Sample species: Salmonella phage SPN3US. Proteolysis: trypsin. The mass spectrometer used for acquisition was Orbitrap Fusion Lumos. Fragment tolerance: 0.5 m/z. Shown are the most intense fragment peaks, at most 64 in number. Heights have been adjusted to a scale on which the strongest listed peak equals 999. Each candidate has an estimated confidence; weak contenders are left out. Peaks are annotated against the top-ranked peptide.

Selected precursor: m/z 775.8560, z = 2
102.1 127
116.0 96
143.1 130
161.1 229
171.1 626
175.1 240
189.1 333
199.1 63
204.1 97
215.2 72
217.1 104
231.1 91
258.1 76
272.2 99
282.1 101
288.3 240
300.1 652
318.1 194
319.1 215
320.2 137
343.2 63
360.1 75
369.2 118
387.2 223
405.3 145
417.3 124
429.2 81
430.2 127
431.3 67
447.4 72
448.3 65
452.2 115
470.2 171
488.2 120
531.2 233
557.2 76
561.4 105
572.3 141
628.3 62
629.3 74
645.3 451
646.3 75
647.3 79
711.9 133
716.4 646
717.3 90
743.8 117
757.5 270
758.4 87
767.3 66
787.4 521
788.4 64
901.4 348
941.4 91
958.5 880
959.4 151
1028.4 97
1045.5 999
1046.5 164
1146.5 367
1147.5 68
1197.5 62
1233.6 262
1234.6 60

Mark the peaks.
175.1 -> y1, 288.3 -> y2, 417.3 -> y3, 531.2 -> y4, 645.3 -> y5, 716.4 -> y6, 787.4 -> y7, 901.4 -> y8, 958.5 -> y9, 1045.5 -> y10, 1146.5 -> y11, 1233.6 -> y12, 189.1 -> b2, 318.1 -> b3, 405.3 -> b4, 628.3 -> y5-NH3, 941.4 -> y9-NH3, 1028.4 -> y10-NH3, 171.1 -> b2-H2O, 300.1 -> b3-H2O, 387.2 -> b4-H2O, 488.2 -> b5-H2O, 161.1 -> a2, 646.3 -> y5 iso1, 717.3 -> y6 iso1, 788.4 -> y7 iso1, 959.4 -> y9 iso1, 1046.5 -> y10 iso1, 1147.5 -> y11 iso1, 1234.6 -> y12 iso1

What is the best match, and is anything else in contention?
STESTSGNAANNELR (0.99)

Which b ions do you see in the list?
b2, b3 and b4.

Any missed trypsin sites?
Count: 0.

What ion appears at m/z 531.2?
The ion y4 accounts for m/z 531.2: the last 4 residues (NELR), charge 1+.